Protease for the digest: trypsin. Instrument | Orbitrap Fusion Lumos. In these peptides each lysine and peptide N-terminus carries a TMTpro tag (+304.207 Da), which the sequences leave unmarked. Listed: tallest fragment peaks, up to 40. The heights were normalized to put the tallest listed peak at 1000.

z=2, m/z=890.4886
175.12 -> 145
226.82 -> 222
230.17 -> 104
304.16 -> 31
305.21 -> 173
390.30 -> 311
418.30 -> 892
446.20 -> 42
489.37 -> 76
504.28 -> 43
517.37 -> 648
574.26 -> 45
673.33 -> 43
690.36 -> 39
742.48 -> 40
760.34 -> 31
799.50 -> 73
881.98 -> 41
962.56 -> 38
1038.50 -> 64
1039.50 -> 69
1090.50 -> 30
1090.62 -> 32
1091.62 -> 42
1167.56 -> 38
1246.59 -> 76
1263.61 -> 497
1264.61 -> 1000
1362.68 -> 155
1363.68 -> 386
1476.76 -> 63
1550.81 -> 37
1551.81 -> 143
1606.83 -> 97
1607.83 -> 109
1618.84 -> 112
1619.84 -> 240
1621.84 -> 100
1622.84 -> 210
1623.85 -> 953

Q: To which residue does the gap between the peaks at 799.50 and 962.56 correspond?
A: The residue matching the gap of 163.06 is tyrosine (Y), residue mass 163.06.

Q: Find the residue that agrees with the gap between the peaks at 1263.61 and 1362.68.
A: The match is valine (V): gap 99.07, residue mass 99.07.

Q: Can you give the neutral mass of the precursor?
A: 1778.963 Da, from (m/z − 1.00728) × 2.

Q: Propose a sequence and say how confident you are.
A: IVPQGYQWTVER (very strong)

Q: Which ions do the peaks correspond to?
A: [(175.12, "y1 +R"), (304.16, "y2 +E"), (504.28, "y4 +TV"), (690.36, "y5 +W"), (1038.50, "y8 +GYQ"), (1263.61, "y10 +PQ"), (1362.68, "y11 +V"), (418.30, "b1 +I"), (517.37, "b2 +V"), (742.48, "b4 +PQ"), (799.50, "b5 +G"), (962.56, "b6 +Y"), (1090.62, "b7 +Q"), (673.33, "y5-NH3"), (1246.59, "y10-NH3"), (390.30, "a1"), (489.37, "a2"), (446.20, "int(PQGY)"), (574.26, "int(PQGYQ)"), (760.34, "int(PQGYQW)"), (305.21, "whole tag"), (1039.50, "y8 M+1"), (1091.62, "b7 M+1")]

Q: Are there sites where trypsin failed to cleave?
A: Missed cleavages: none.

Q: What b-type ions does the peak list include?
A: b1, b2, b4, b5, b6 and b7.

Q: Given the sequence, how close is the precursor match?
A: The calculated m/z equals 890.4893; accordingly, the error equals -0.8 ppm.

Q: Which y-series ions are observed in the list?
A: y1, y2, y4, y5, y8, y10 and y11.